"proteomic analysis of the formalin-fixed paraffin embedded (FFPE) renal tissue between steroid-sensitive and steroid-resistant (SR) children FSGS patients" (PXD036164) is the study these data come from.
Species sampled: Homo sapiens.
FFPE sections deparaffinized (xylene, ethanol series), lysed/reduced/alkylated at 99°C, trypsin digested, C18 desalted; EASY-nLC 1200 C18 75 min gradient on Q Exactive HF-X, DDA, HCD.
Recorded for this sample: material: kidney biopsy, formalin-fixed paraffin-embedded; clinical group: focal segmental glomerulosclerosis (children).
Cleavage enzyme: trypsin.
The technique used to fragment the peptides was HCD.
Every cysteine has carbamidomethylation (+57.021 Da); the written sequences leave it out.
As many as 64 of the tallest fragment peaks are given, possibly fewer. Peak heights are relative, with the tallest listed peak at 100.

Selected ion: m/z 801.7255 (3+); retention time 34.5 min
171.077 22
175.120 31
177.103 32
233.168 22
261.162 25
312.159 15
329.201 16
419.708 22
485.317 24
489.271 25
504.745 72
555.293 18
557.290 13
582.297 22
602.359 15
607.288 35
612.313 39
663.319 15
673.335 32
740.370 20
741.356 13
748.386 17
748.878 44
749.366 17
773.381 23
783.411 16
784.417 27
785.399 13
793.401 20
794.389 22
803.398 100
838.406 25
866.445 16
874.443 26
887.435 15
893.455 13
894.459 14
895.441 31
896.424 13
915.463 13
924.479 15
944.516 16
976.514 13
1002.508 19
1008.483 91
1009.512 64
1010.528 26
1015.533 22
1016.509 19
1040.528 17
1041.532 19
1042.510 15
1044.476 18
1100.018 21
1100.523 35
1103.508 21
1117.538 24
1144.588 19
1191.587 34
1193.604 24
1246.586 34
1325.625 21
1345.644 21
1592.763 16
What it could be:
1) GFP[+15.9949]GLEGHPGLP[+15.9949]GFP[+15.9949]GPEGP[+15.9949]P[+15.9949]GPR | 10%
2) GFP[+15.9949]GLEGHPGLP[+15.9949]GFP[+15.9949]GPEGPP[+15.9949]GP[+15.9949]R | 10%
3) GFPGLEGHP[+15.9949]GLP[+15.9949]GFP[+15.9949]GPEGP[+15.9949]P[+15.9949]GPR | 5%
4) GFPGLEGHP[+15.9949]GLP[+15.9949]GFP[+15.9949]GPEGPP[+15.9949]GP[+15.9949]R | 5%
Ion assignments (top candidate):
171.077 22 none
175.120 31 y(1)
177.103 32 a(2)
233.168 22 none
261.162 25 none
312.159 15 none
329.201 16 y(3)
419.708 22 y(8)++
485.317 24 none
489.271 25 none
504.745 72 y(10)++
555.293 18 y(5)
557.290 13 none
582.297 22 none
602.359 15 none
607.288 35 P[+15.9949]GLEGH internal
612.313 39 y(6)
663.319 15 y(13)++
673.335 32 none
740.370 20 none
741.356 13 y(7)
748.386 17 none
748.878 44 none
749.366 17 none
773.381 23 none
783.411 16 none
784.417 27 none
785.399 13 none
793.401 20 none
794.389 22 none
803.398 100 none
838.406 25 y(8)
866.445 16 none
874.443 26 none
887.435 15 none
893.455 13 none
894.459 14 none
895.441 31 y(9)
896.424 13 b(18)++
915.463 13 none
924.479 15 none
944.516 16 none
976.514 13 none
1002.508 19 none
1008.483 91 y(10)
1009.512 64 none
1010.528 26 none
1015.533 22 none
1016.509 19 none
1040.528 17 none
1041.532 19 none
1042.510 15 none
1044.476 18 none
1100.018 21 y(22)++
1100.523 35 y(22)++ isotope
1103.508 21 none
1117.538 24 none
1144.588 19 none
1191.587 34 b(12)
1193.604 24 none
1246.586 34 none
1325.625 21 y(13)
1345.644 21 none
1592.763 16 y(16)